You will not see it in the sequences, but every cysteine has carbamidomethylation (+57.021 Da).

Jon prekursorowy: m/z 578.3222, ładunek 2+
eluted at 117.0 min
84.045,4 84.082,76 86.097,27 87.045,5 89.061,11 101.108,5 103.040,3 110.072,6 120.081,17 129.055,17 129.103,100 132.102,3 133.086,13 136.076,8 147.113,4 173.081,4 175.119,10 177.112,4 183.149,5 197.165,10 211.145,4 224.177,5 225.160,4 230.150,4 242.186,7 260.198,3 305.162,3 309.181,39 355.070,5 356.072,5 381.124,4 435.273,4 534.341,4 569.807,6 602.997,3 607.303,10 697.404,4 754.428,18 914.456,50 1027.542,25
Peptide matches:
1. KLCGYVIFR (confidence 0.99)
Mods: only the fixed ones
Theoretical neutral mass: 1154.6270 Da
Mass error: +2.4 ppm
Share of listed intensity explained: 51%
Cleavages seen: 7 of 8
Species: Homo sapiens
Precursor neutral mass: 1154.630 Da
Peak assignments:
y1	175.119
y3	435.273
y4	534.341
y5	697.404
y6	754.428
y7	914.456
y8	1027.542
b2	242.186
y2-NH3	305.162
b2-H2O	224.177
b2-NH3	225.160
a1	101.108
precursor-NH3++	569.807
internal CGY	381.124
K-NH3 immonium	84.082
L/I immonium	86.097
F immonium	120.081
Y immonium	136.076

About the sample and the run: The sample was obtained from Homo sapiens. Conditions of this sample: material: glioblastoma cell line cells. The peptide ions were fragmented by HCD.